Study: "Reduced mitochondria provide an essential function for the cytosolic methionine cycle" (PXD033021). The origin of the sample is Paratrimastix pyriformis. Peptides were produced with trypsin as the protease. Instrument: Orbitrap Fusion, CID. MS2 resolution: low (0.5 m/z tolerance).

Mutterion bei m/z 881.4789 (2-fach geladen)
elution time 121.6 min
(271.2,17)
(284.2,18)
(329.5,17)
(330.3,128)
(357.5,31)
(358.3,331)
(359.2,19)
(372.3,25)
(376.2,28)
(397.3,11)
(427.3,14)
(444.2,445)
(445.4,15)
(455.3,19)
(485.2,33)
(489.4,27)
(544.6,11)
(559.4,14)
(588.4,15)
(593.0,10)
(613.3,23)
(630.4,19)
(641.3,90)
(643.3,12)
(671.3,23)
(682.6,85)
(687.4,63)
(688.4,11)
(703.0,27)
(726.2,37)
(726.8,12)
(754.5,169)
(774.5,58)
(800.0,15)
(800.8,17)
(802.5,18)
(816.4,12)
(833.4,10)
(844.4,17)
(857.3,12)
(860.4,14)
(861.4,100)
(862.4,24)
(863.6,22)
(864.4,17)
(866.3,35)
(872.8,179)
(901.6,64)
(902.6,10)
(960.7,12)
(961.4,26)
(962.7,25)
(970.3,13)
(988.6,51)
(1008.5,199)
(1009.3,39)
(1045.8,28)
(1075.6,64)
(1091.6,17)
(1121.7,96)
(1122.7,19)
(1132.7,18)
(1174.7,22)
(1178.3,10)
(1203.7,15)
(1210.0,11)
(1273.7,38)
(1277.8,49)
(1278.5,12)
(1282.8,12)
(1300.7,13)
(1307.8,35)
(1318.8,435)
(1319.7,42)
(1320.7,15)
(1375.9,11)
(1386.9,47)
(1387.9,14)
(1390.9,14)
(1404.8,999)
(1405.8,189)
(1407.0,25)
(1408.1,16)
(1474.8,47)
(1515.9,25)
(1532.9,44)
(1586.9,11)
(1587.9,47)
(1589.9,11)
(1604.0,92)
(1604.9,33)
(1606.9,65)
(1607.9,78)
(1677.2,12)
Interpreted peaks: y13 at 1404.8 | y4 at 444.2 | b10 at 1318.8 | b1 at 358.3 | y10 at 1008.5 | y13 isotope at 1405.8 | prec-H2O^2 at 872.8 | b4 at 754.5 | a1 at 330.3 | y9 at 861.4 | y11 at 1121.7 | b3 at 641.3 | b5 at 901.6 | y8 at 774.5 | b6 at 988.6 | y13-H2O at 1386.9 | b13 at 1587.9 | b12 at 1474.8 | b10 isotope at 1319.7 | y10 isotope at 1009.3 | y12 at 1307.8 | b7 at 1045.8 | y13^2 at 703.0 | y9 isotope at 862.4 | y11 isotope at 1122.7 | b1 isotope at 359.2 | y4 isotope at 445.4 | y13-H2O isotope at 1387.9 | b5 isotope at 902.6
Plausible peptides:
  [TMT6plex]-QPWIFSGSADGVIR 0.98
Modified residues: a TMT 6/10/11-plex tag on the N-terminus; Chemical formula: C78[13C]4H125N20[15N]O22; Intensity explained: 71%; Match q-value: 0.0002; Organism: Paratrimastix pyriformis; Residues the ladder does not order: S8-D10, G11-V12